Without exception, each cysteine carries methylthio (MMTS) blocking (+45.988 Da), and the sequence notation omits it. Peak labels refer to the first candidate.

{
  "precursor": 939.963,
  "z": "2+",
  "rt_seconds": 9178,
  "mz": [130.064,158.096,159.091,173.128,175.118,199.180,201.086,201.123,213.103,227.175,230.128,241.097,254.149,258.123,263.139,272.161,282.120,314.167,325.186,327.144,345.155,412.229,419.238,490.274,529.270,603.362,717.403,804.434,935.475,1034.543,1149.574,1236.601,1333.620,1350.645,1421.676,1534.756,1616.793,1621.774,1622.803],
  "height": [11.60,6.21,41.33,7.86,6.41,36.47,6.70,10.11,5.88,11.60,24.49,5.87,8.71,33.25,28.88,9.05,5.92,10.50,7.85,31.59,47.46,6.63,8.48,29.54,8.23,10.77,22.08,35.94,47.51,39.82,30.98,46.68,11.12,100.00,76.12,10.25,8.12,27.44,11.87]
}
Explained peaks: 263.139 is y2 +PF, 419.238 is y3 +R, 490.274 is y4 +A, 603.362 is y5 +I, 717.403 is y6 +N, 804.434 is y7 +S, 935.475 is y8 +M, 1034.543 is y9 +V, 1149.574 is y10 +D, 1236.601 is y11 +S, 1350.645 is y12 +N, 1421.676 is y13 +A, 1534.756 is y14 +L, 1621.774 is y15 +S, 258.123 is b2 +WA, 345.155 is b3 +S, 529.270 is b5 +LA, 1616.793 is b15, 1333.620 is y12-17, 327.144 is b3-18, 230.128 is a2, 173.128 is int. SL-28, 201.123 is int. SL, 254.149 is int. ASL-18, 272.161 is int. ASL, 159.091 is imm. W
Sequences that fit: {"WASLANSDVMSNIARPF": "99%"}
Mods: none; Elemental formula: C83H127N23O25S; Calculated mass: 1877.9094 Da; Bond coverage: 14 of 16; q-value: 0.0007; Protein: Elongation factor 1-gamma 2 (TEF4, P36008); Protein's organism: Saccharomyces cerevisiae; Specificity: one end was not made by the enzyme

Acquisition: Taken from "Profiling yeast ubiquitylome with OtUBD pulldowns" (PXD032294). The sample comes from Saccharomyces cerevisiae. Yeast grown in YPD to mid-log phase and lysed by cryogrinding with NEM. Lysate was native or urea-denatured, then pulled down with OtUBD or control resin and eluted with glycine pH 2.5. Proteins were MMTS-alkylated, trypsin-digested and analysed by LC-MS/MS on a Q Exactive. Experimental condition: material: whole cell lysate, affinity pulldown eluate; medium: YPD; time: mid-exponential phase. enzyme=trypsin. The peptides were measured on Q Exactive.